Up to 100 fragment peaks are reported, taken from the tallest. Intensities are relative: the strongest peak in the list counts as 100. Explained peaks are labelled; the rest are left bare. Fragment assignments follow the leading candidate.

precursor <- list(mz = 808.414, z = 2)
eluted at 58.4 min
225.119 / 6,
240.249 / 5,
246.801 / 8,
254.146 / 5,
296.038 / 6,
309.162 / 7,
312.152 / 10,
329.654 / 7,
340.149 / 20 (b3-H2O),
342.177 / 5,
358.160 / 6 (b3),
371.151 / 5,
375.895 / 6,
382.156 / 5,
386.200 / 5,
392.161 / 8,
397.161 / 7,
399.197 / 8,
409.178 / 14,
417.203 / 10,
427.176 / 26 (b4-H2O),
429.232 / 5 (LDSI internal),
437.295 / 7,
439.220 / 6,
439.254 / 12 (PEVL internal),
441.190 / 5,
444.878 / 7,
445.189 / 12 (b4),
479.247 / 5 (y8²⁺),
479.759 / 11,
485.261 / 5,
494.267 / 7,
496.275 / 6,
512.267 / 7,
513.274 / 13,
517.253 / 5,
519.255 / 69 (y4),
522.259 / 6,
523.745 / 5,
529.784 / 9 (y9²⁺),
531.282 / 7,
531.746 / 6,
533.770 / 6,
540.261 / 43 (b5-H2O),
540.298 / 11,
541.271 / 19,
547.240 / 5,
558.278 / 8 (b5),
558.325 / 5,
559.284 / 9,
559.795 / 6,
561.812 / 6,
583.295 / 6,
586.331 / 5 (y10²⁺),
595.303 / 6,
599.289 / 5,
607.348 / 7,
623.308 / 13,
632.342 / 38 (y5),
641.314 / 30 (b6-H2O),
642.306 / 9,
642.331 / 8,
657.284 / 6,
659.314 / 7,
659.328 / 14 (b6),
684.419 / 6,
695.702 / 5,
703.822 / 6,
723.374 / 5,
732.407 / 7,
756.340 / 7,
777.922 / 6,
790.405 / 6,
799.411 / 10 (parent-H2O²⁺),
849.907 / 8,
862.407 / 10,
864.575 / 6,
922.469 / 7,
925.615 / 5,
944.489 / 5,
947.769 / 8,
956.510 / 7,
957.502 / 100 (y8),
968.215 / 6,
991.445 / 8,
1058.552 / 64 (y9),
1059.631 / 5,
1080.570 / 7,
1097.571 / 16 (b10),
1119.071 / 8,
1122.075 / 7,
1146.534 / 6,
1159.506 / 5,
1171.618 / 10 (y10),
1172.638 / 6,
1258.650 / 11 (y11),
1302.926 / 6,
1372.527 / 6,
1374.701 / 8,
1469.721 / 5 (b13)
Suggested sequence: ELDSITPEVLPGW[+31.9898]K (confidence 85%)
Chemical formula: C73H114N16O25; Calculated mass: 1614.8141 Da; Intensity explained: 49%; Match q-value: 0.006; Order not fixed by the main ion series: E1-D3, P7-V9, P11-W13

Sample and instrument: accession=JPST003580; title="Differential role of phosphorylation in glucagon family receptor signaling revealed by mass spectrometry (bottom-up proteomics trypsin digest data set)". The sample was obtained from Homo sapiens. The study asks which C-terminal tail residues of glucagon-family class B1 GPCRs (GCGR, GIPR, GLP-1R) become phosphorylated after agonist stimulation. In this bottom-up dataset, HEK293-derived cells transiently expressing FLAG-tagged GCGR or GIPR were stimulated for 10 min with 1 µM native peptide agonist or DMSO vehicle. In a further GCGR experiment, cells were treated with a biotinylated agonist or antagonist and the receptor was enriched on streptavidin. Receptors were immunoprecipitated or enriched and digested with trypsin for phosphopeptide quantification. The sample: strain: FreeStyle 293-F; material: cells; treatment: biotinylated GCGR agonist; dose: 1 µM; time: 10 min. The proteins were cleaved with trypsin.